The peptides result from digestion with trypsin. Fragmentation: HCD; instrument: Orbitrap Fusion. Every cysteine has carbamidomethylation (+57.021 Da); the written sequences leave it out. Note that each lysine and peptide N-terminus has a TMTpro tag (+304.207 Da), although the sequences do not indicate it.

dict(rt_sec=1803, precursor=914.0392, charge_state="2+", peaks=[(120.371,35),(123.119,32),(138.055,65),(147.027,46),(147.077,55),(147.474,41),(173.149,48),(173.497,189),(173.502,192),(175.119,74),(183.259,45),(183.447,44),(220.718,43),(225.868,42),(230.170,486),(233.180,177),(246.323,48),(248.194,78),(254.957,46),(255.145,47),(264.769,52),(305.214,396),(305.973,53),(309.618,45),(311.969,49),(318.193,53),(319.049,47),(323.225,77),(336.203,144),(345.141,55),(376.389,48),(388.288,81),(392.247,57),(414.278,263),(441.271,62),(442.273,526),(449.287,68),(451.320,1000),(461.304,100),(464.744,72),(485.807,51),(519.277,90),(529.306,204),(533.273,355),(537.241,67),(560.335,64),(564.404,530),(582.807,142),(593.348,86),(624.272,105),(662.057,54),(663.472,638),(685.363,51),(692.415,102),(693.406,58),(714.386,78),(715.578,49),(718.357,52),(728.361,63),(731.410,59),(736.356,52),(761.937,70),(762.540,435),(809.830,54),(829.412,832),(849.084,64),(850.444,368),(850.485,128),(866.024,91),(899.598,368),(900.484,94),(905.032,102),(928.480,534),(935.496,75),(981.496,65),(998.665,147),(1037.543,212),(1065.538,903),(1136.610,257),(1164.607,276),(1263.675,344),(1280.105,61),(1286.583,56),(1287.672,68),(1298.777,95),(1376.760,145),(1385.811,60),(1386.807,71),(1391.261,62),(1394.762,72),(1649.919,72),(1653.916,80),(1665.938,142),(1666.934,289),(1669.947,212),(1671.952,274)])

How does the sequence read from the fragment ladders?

The precursor sits at m/z 914.0392 with charge 2+, so the neutral mass is 1826.064 Da.

y series | from C-terminus | start H2O + H+ (19.018):
y1 451.320: +432.302 = K(+304.21)
y2 564.404: +113.084 = L/I
y3 663.472: +99.068 = V
y4 762.540: +99.068 = V
y5 899.598: +137.058 = H
y6 998.665: +99.067 = V
y 1298.777: +300.112 = tentatively H + Y, or N + W, order unknown
y 1385.811: +87.034 = S
Subtracting the last y ion from MH+: 441.26 = H with the terminal +304.21

Take a proton (1.007) as the start and read the b series from the N-terminus:
b1 442.273: +441.266 = H with the terminal +304.21
b2 529.306: +87.033 = S
b4 714.386: +185.080 = tentatively A + N, or G + Q, order unknown
b5 829.412: +115.026 = D
b6 928.480: +99.068 = V
b7 1065.538: +137.058 = H
b8 1164.607: +99.069 = V
b9 1263.675: +99.068 = V
b10 1376.760: +113.085 = L/I
Last b ion to whole peptide (MH+, less water): 432.30 = K(+304.21)

That gives HS[gap 185.080]DVHVVLK; these steps do not settle the rest. L = Leu or Ile.

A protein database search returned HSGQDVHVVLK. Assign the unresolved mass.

185.080 = GQ (calculated 185.080)
Calculated mass 1826.066 Da; observed 1826.064 Da.

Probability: 99%
Peak assignments: {"y1": 451.320, "y2": 564.404, "y3": 663.472, "y4": 762.540, "y5": 899.598, "y6": 998.665, "y9": 1298.777, "y10": 1385.811, "y10++": 693.406, "b1": 442.273, "b2": 529.306, "b4": 714.386, "b5": 829.412, "b6": 928.480, "b6++": 464.744, "b7": 1065.538, "b7++": 533.273, "b8": 1164.607, "b8++": 582.807, "b9": 1263.675, "b10": 1376.760, "a1": 414.278, "a6": 900.484, "a7": 1037.543, "a8": 1136.610, "p-H2O++": 905.032, "int(VHV)": 336.203, "int(HVVL)": 449.287, "whole tag": 305.214, "y10 isotope": 1386.807}